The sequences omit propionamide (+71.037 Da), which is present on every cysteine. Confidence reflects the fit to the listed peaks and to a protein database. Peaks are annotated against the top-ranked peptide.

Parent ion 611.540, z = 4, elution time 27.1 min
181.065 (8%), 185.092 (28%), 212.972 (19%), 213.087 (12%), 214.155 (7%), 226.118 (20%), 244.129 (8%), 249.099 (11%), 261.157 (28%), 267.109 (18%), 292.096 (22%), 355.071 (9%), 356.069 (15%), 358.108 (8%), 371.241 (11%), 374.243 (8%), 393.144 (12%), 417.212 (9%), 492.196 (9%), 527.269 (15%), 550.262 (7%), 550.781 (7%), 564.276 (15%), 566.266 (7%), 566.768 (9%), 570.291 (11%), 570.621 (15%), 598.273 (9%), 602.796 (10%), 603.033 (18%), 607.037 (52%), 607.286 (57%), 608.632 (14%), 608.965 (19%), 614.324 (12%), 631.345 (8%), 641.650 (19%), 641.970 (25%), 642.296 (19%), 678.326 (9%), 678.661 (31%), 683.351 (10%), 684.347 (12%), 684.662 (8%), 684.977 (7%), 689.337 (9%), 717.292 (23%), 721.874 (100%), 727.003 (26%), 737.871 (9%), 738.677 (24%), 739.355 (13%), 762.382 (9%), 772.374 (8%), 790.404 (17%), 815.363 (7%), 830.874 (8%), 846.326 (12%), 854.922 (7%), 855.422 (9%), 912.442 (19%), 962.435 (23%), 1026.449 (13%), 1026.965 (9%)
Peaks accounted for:
261.157  y2 +NK
374.243  y3 +L
631.345  y5 +EQ
762.382  y6 +M
721.874  y12++
790.404  y13++ +H
527.269  y13+++
854.922  y14++ +E
570.291  y14+++
912.442  y15++ +D
608.632  y15+++
641.650  y16+++ +V
684.347  y17+++ +Q
738.677  y18+++ +M[Dioxidation]
772.374  y19+++ +T
393.144  b3 +QTM[Dioxidation]
244.129  y2-NH3
614.324  y5-NH3
213.087  b2-NH3
717.292  b6-H2O
846.326  b7-H2O
492.196  b8-H2O++
962.435  b16-H2O++
1026.449  b17-H2O++
607.037  precursor-H2O++++
607.286  precursor-NH3++++
226.118  PQ internal
249.099  EH-H2O internal
267.109  EH internal
292.096  M[Dioxidation]Q internal
570.621  y14+++ iso1
608.965  y15+++ iso1
855.422  y14++ iso1
Peptide: QTM[Dioxidation]QVDEHPRPQTTMEQLNK
Posterior probability: 0.90
Other contenders: -
Formula: C99H163N31O37S2
Calculated monoisotopic mass: 2442.1268 Da
Share of listed intensity explained: 63%
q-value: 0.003
Protein: 3-ketoacyl-CoA thiolase, mitochondrial (ACAA2, Q3T0R7)
Location: 215-234
Residues the ladder does not order: P9-T14, E16-Q17, N19-K20

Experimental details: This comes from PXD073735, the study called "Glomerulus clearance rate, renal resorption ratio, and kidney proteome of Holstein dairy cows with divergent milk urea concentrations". Biological source: Bos taurus. Sample conditions: strain: German Holstein; material: kidney cortex and medulla; medium: total mixed ration, 15% crude protein. Cleavage enzyme: trypsin. The instrument was Q Exactive HF.